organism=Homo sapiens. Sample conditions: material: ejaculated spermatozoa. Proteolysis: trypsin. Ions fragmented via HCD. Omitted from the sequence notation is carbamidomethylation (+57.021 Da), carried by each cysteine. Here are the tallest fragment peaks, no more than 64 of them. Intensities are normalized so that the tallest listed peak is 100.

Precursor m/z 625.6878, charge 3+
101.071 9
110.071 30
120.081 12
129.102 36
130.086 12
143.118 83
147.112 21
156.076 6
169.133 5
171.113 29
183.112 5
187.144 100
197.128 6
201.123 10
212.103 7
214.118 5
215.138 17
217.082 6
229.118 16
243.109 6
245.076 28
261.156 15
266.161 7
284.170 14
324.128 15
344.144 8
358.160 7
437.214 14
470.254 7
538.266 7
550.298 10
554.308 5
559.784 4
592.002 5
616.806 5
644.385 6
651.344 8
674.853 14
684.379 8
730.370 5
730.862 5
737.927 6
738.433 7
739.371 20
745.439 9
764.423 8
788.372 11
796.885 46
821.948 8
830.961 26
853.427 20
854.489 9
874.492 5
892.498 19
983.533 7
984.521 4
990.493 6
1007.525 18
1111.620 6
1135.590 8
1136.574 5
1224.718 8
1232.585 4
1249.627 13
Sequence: TLGEHIIKEGLTLWHK
Confidence in the match: 0.99
Not ruled out: -
Modified residues: none | Error: +0.1 ppm | Share of listed intensity explained: 44% | Organism: Homo sapiens | Measured neutral mass: 1874.042 Da | Order not shown by the fragments: G3-E4, G10-L11, T12-L13
Interpreted peaks: 110.071 imm H | 129.102 y1-H2O | 130.086 y1-NH3 | 147.112 y1 | 187.144 a2 | 197.128 b2-H2O | 215.138 b2 | 266.161 y2-H2O | 284.170 y2 | 324.128 int GEH | 437.214 int LGEH | 470.254 y3 | 538.266 b5 | 554.308 y14+++ | 592.002 y15+++ | 651.344 b6 | 684.379 y5 | 737.927 y12++ | 738.433 y12++ 13C | 764.423 b7 | 821.948 y14-H2O++ | 830.961 y14++ | 854.489 y7 | 983.533 y8 | 1111.620 y9 | 1224.718 y10